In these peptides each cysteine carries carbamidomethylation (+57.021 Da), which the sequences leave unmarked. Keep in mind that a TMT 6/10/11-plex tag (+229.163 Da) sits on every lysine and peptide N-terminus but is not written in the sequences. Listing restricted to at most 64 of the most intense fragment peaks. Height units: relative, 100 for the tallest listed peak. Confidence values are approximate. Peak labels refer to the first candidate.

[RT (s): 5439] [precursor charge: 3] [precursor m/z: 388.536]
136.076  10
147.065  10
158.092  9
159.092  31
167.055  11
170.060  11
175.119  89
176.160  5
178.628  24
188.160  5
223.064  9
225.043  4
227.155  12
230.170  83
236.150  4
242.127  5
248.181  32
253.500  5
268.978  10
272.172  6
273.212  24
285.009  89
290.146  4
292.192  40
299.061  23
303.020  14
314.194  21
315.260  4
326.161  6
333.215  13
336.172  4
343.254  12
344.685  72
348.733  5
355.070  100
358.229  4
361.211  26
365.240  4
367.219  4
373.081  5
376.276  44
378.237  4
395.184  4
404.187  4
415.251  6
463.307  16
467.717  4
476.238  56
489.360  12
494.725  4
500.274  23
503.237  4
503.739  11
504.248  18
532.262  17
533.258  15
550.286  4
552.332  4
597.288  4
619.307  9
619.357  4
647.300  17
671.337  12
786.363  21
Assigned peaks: y1 175.119 | y5²⁺ 344.685 | b1 361.211 | b2 476.238 | b3 533.258 | b4 647.300 | y1-NH3 158.092 | y2-NH3 314.194 | y3-NH3 500.274 | y5-NH3 671.337 | y5-NH3²⁺ 336.172 | y6-NH3 786.363 | a1 333.215 | a4 619.307 | immonium W 159.092 | whole tag 230.170
Putative IDs: {"MDGNWRR": "95%"}
Formula: C46[13C]4H79N16[15N]O13S | Monoisotopic mass: 1162.5869 Da | Explained intensity: 43% | Backbone bonds with an ion: 5 of 6 | Protein match: Calpain-2 catalytic subunit (CAPN2, P17655) | Location: 361-367 | Measured neutral mass: 1162.586 Da | Order taken from the database: W5-R6

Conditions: The material is from Homo sapiens. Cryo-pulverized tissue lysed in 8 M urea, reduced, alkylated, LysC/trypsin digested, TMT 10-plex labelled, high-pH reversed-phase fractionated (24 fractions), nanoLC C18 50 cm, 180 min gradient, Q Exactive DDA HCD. Sample details: material: lung tissue; clinical group: never-smoker lung adenocarcinoma without EGFR or ALK alteration; extract: tryptic peptides, high-pH reversed-phase fraction, global proteome; fraction: 20. The proteins underwent trypsin digestion. Instrument and fragmentation method: Q Exactive, HCD.